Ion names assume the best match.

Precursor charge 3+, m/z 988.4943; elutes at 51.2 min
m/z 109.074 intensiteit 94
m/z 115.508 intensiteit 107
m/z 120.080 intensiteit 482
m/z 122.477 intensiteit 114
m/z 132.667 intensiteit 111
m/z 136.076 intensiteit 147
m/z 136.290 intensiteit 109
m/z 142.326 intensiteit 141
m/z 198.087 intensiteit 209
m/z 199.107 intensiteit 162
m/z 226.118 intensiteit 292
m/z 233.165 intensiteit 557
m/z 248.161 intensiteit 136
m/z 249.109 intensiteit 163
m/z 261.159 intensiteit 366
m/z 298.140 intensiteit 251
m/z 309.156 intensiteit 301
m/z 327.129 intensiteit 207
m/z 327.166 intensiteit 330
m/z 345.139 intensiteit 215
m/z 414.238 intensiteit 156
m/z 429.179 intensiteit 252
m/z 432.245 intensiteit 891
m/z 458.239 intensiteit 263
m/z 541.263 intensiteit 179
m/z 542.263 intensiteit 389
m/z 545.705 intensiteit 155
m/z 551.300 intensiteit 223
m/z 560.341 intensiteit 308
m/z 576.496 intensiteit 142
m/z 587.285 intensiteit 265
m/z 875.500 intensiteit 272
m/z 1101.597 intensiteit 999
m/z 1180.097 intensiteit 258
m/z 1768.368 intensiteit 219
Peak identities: 248.161 y2, 432.245 y4, 560.341 y5, 875.500 y8, 1101.597 y10, 551.300 y10++, 1180.097 y21++, 261.159 b2, 414.238 y4-H2O, 458.239 b4-H2O, 587.285 b5-H2O, 233.165 a2, 226.118 int. PQ, 298.140 int. PEA, 309.156 int. PQT-H2O, 327.129 int. NTE-H2O, 327.166 int. PQT, 345.139 int. NTE, 429.179 int. PEAM, 541.263 int. PQTVD, 542.263 int. PEAMI, 120.080 imm F
Top hit: FLNTEPQTVDFLDDNLPEAMIKPSTK, fairly high, 90%
Molecular formula: C132H207N31O44S
Precursor error: -0.8 ppm
Explained intensity: 80%
Backbone bonds with an ion: 7 of 25
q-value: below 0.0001
Measured neutral mass: 2962.461 Da

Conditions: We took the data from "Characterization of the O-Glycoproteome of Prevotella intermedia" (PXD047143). Biological source: Prevotella intermedia ATCC 25611 = DSM 20706. Sample details: strain: ATCC 25611. Digestion was done with trypsin. Measurements were performed with Orbitrap Fusion Lumos as the instrument.